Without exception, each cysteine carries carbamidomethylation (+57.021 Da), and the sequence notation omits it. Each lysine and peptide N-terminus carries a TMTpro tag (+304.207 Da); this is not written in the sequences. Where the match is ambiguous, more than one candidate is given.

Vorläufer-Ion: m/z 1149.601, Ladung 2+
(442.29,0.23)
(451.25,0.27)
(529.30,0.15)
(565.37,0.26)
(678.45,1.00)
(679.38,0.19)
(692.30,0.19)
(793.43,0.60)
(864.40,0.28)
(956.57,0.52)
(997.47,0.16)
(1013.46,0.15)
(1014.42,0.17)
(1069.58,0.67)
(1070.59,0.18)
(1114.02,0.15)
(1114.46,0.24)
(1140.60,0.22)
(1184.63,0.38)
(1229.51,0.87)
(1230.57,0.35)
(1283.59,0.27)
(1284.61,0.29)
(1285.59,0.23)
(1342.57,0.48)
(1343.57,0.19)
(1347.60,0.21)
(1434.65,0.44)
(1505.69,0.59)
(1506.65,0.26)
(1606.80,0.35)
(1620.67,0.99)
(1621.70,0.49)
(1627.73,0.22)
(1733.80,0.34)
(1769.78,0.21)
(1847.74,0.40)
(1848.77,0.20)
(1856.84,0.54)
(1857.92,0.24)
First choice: HSYTASYDIYDLNK
Match probability: 99%
Other candidates: none in contention
Modifications: only the fixed ones
Calculated monoisotopic mass: 2297.1825 Da
Share of listed intensity explained: 87%
Bond coverage: 12 of 13
Order not fixed by the main ion series: T4-A5
Marked peaks: b1+ = 442.29 | y1+ = 451.25 | b2+ = 529.30 | y2+ = 565.37 | y3+ = 678.45 | y3+ isotope = 679.38 | b3+ = 692.30 | y4+ = 793.43 | b5+ = 864.40 | y5+ = 956.57 | y6+ = 1069.58 | y6+ isotope = 1070.59 | b7+ = 1114.46 | precursor-H2O++ = 1140.60 | y7+ = 1184.63 | b8+ = 1229.51 | b8+ isotope = 1230.57 | b9+ = 1342.57 | b9+ isotope = 1343.57 | y8+ = 1347.60 | y9+ = 1434.65 | y10+ or b10+ = 1505.69 | y11+ = 1606.80 | b11+ = 1620.67 | b11+ isotope = 1621.70 | b12+ = 1733.80 | y12+ = 1769.78 | b13+ = 1847.74 | b13+ isotope = 1848.77 | y13+ = 1856.84 | y13+ isotope = 1857.92

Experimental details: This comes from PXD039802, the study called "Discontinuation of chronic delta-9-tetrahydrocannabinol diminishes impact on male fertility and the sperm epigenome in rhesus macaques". Organism(s): Macaca mulatta. Experimental condition: run type: fraction series; material: seminal fluid; mixed conditions: pre-THC, moderate THC, heavy THC and post-discontinuation samples plus pooled reference. Enzyme used for proteolysis: trypsin. Instrument for these spectra: Orbitrap Fusion. Fragment m/z values are accurate only to about 0.5.